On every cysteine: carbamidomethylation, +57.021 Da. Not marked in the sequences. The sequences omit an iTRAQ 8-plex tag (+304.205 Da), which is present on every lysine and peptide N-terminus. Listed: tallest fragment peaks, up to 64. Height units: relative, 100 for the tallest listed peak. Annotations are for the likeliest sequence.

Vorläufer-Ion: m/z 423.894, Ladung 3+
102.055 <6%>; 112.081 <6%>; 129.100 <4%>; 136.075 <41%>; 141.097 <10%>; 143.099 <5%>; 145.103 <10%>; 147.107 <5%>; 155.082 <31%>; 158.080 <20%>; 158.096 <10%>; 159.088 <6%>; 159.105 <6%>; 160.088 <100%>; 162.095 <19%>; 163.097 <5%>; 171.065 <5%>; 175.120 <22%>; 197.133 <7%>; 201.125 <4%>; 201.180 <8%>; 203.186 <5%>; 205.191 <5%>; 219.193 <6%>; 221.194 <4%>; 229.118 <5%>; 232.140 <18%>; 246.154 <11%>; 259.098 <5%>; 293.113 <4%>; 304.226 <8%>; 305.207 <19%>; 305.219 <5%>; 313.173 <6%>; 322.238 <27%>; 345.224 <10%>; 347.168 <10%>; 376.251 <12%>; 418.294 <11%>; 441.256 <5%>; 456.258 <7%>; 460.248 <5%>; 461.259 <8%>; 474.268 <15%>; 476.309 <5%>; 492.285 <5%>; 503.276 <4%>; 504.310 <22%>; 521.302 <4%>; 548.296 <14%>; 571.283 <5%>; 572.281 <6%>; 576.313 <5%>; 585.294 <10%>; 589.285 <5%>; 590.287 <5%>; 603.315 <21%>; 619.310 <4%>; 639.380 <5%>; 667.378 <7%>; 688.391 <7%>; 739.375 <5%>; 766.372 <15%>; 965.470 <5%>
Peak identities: 175.120 = y1 +R; 246.154 = y2 +A; 345.224 = y3 +V; 474.268 = y4 +E; 603.315 = y5 +E; 766.372 = y6 +Y; 376.251 = b1 +A; 504.310 = b2 +Q; 667.378 = b3 +Y; 158.096 = y1-NH3; 456.258 = y4-H2O; 585.294 = y5-H2O; 476.309 = a2; 639.380 = a3; 102.055 = E immonium; 136.075 = Y immonium
Proposed peptide: AQYEEVAR
Certainty: 99%
Other contenders: none close
Mods: only the fixed ones; Elemental formula: C48[13C]7H88N15[15N]O18; Monoisotopic mass: 1268.6668 Da; Bonds covered: 7 of 7; Source protein: Keratin, type II cuticular Hb4 (Krt84, Q99M73); Protein positions: 347-354; Neutral mass: 1268.660 Da

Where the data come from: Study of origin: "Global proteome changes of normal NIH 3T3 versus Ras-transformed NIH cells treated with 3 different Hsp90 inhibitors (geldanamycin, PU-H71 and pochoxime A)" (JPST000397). organism=Mus musculus. The sample: material: cultured fibroblast cells; time: 24 h treatment; medium: DMEM with 10% fetal bovine serum; mixed in run: normal NIH-3T3 and Ras-transformed NIH-3T3 cells treated with vehicle (DMSO), geldanamycin, PU-H71 or pochoxime A. Protease for the digest: trypsin. The peptides were measured on TripleTOF 5600.